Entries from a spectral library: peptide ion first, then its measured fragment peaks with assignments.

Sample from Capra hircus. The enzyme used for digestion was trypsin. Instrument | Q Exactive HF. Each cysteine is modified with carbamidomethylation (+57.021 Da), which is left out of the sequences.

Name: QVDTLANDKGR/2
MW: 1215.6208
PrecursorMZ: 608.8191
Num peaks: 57
84.08 57 imm(K-17)
86.10 59 imm(L/I)
101.07 23 a1
110.07 15
120.08 14
129.10 100
147.11 22
175.12 24 y1
182.13 34
183.11 67
189.09 17
200.14 92 a2
210.12 21 b2-18
211.11 24 b2-17
228.13 22 b2
232.14 15 y2
248.16 7
298.14 2
325.15 19 b3-18
330.67 6 y6^2
343.16 7 b3
360.23 55 y3
387.22 7 y7^2
399.19 5
409.17 22
426.20 9 b4-18
427.18 36 b4-17
437.74 16 y8^2
444.21 4 b4
475.26 16 y4
494.26 7
495.26 13 y9^2
522.26 7
589.31 33 y5
600.31 97 prec-17^2
643.32 10 y6-17
660.34 83 y6
706.34 1
747.38 2
756.40 2 y7-17
771.39 1
773.43 27 y7
782.37 2
797.89 4
821.36 6
839.39 6 b8-18
855.41 2
867.24 1
874.47 25 y8
920.44 1
921.43 2
957.50 2
971.49 4 y9-18
972.48 8 y9-17
980.47 1
989.50 72 y9
1088.57 6 y10
Confidence in the match: 99%

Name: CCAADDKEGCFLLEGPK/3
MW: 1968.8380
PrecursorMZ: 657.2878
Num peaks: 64
136.08 37
139.05 23
143.12 10
147.11 18 y1
161.04 18
171.11 10
175.12 11
178.06 100
199.18 9
201.12 13
204.08 15
213.03 12
226.12 19
230.06 13
244.17 27 y2
258.11 7 internal AAD
284.07 13
293.07 17 a2
299.14 10
301.19 68 y3
304.04 15
321.07 44 b2
327.13 5
341.15 3
355.16 2
359.16 3 internal DDK
373.14 5 internal AADD
375.08 6
392.11 28 b3
412.22 8 y4-18
430.23 22 y4
463.14 6 b4
470.19 5
488.20 6 internal DDKE
494.75 7
501.23 3
543.31 25 y5
559.24 5
578.17 3 b5
612.26 5
621.78 6
630.27 14
639.33 19 y11^2
651.62 8
696.84 23 y12^2
710.22 2
754.36 18 y13^2
754.86 19 y13^2+i
789.88 20 y14^2
790.38 25 y14^2+i
803.46 25 y7
816.89 10 y15-17^2
825.39 48 y15^2
875.39 11
896.91 5
905.41 16 y16^2
963.49 13 y8
988.49 7
1016.45 5
1020.52 61 y9
1023.52 2
1131.54 4 y10-18
1149.56 38 y10
1392.68 5 y12
Confidence in the match: 99%

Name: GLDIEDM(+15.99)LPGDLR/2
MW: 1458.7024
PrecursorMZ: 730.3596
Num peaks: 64
101.07 15
120.08 79
129.10 53
136.08 69
143.12 61 a2
147.11 30
171.11 48 b2
175.12 34 y1
183.15 17
200.14 23
201.12 55 internal LD-28
215.14 15
223.11 17
228.13 16
229.12 27 internal LD
249.16 23
286.14 93 b3
288.20 100 y2
304.13 8
322.14 3
343.16 7
358.16 3 internal DIE
369.18 6
371.23 13
374.10 10 internal EDM(+15.99)-18
379.21 9
392.11 2 internal EDM(+15.99)
397.17 8
403.23 2 y3
415.18 11
440.22 2
460.25 6 y4
500.79 2
528.27 2 b5
540.28 6 y5-17
548.82 29
557.30 87 y5
629.37 3
670.39 21 y6
753.42 10 y7-64
772.32 3 b7-18
801.35 6
817.42 13 y7
837.43 9
868.45 22 y8-64
889.48 6
932.45 31 y8
948.42 7
979.48 3
988.55 2
997.50 27 y9-64
1019.46 3
1043.49 5 y9-18
1061.49 36 y9
1080.50 2
1096.62 10
1133.56 2
1136.62 2
1168.65 2
1174.57 8 y10
1182.52 3
1183.52 5
1225.60 3 y11-64
1231.65 2
Confidence in the match: 99%

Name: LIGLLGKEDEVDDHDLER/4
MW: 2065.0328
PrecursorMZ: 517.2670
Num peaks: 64
143.12 45 internal IG-28
147.11 16
157.13 9
171.11 23 internal IG
175.12 28 y1
183.11 6
185.16 20
186.12 22 internal GK
199.18 100 a2
213.16 6
215.14 9
227.18 25 b2
233.16 17
239.18 6
244.17 5
245.08 5 internal ED
253.09 5 internal DH
260.20 5
261.16 6
283.14 4
284.20 18 b3
288.20 5
294.18 6
304.16 5 y2
315.17 4 internal GKE
335.17 18 y5^2
341.22 4 internal GLLG
374.12 5 internal EDE
392.68 22 y6^2
417.24 20 y3
428.25 4 internal LGKE
430.19 5 internal GKED
450.20 8 y7^2
499.73 7 y8^2
513.56 5
532.27 22 y4
555.25 5 y9-18^2
557.26 29 y14^3
564.25 5 y9^2
608.29 6
614.30 40
621.77 8 y10^2
643.39 5
651.99 6
669.33 21 y5
677.28 12 y11-18^2
686.28 14 y11^2
713.38 4
750.33 9 y12^2
772.43 12
778.84 41 y13^2
784.36 9 y6
819.44 6
820.43 7
835.89 16
842.42 7
862.47 6
888.36 4
899.38 19 y7
920.44 5 y16^2
998.45 7 y8
1127.50 6 y9
1242.52 7 y10
1371.57 8 y11
Confidence in the match: 99%

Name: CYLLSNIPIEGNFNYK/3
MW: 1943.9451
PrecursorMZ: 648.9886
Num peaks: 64
136.08 73 imm(Y)
147.11 28 y1
173.13 16 internal LS-28
175.12 20
183.15 100 internal IP-28
199.18 20 internal LL-28
201.12 20 internal LS
207.11 25
211.14 49 internal IP
215.14 16 internal IE-28
227.18 17 internal LL
233.16 8
234.12 32 internal NF-28
243.13 8 internal IE
244.17 16
262.12 16 internal NF
277.15 16 internal YL
296.11 27 a2
300.16 6 internal IEG
310.18 16 y2
315.17 6 internal LSN
324.10 45 b2
339.17 4
340.19 15 internal PIE
374.21 4
376.10 7
383.23 4
407.19 7 y3-17
424.22 8 y3
435.19 7
437.18 63 b3
507.17 6
524.21 4
532.33 5
534.20 5
541.27 37 y9^2
550.27 19 b4
571.29 6 y4
578.15 4
602.28 7
608.53 4
619.29 7 b5-18
643.30 5
661.40 15
722.90 6
733.33 7 b6-18
734.32 7 b6-17
742.35 32 y6
751.34 7 b6
772.92 4
824.46 19
836.45 6
847.40 6 b7-17
853.39 9 y7-18
871.39 64 y7
894.47 6
922.48 6
984.48 25 y8
1034.61 23
1081.53 81 y9
1103.27 5
1763.21 6
1792.59 5
1824.12 6
Confidence in the match: 99%